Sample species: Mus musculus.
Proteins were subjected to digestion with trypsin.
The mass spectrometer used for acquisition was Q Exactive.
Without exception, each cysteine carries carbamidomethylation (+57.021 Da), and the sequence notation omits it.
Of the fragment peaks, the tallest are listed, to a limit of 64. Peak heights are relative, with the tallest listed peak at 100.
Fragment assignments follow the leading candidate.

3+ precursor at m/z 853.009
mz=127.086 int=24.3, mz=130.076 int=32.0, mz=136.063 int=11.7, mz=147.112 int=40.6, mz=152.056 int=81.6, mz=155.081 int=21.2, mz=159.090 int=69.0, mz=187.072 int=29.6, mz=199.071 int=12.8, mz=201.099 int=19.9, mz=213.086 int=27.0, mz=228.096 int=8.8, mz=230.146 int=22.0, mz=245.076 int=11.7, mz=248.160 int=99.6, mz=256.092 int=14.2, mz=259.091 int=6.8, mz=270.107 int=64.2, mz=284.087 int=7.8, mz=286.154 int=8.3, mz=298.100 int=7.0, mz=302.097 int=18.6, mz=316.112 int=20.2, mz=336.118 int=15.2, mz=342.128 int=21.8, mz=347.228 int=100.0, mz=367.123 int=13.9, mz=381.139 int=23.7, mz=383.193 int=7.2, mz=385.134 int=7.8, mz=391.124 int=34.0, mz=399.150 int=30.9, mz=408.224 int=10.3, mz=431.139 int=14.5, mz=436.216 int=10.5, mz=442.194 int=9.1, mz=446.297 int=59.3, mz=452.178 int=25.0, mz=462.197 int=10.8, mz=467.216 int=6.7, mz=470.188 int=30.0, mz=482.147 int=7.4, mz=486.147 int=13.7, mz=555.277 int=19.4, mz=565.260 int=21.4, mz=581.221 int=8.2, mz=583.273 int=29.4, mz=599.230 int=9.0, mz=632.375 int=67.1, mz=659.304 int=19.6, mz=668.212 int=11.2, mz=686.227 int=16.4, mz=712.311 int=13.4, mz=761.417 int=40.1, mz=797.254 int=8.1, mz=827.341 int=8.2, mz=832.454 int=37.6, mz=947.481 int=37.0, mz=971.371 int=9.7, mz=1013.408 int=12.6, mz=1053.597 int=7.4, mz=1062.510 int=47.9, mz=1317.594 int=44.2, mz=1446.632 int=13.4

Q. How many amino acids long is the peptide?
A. 23 residues long.

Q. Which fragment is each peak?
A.
147.11	y1 +K
248.16	y2 +T
347.23	y3 +V
446.30	y4 +V
632.38	y5 +W
761.42	y6 +E
832.45	y7 +A
947.48	y8 +D
1062.51	y9 +D
155.08	b2 +GP
270.11	b3 +D
399.15	b4 +E
470.19	b5 +A
583.27	b6 +I
712.31	b7 +E
827.34	b8 +D
1013.41	b10 +GE
230.15	y2-H2O
1317.59	y12-H3PO4
659.30	y12-H3PO4++
1446.63	y13-H3PO4
381.14	b4-H2O
452.18	b5-H2O
565.26	b6-H2O
127.09	a2
442.19	a5
555.28	a6
187.07	internal GE
213.09	internal PD
245.08	internal DE
259.09	internal EE
284.09	internal EDG-H2O
286.15	internal WV
298.10	internal DEA-H2O
302.10	internal EDG
316.11	internal DEA
342.13	internal PDE
431.14	internal EDGE
159.09	Imm-W

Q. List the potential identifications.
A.
  GPDEAIEDGEEGS(+79.97)EDDAEWVVTK	99%

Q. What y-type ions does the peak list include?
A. y1, y2, y3, y4, y5, y6, y7, y8 and y9.

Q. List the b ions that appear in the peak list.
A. b2, b3, b4, b5, b6, b7, b8 and b10.

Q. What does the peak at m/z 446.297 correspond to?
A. The peak at m/z 446.297 belongs to y4, i.e. the last 4 residues (VVTK), charge 1+.

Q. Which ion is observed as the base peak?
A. It is y3 at m/z 347.228: the last 3 residues (VTK), charge 1+.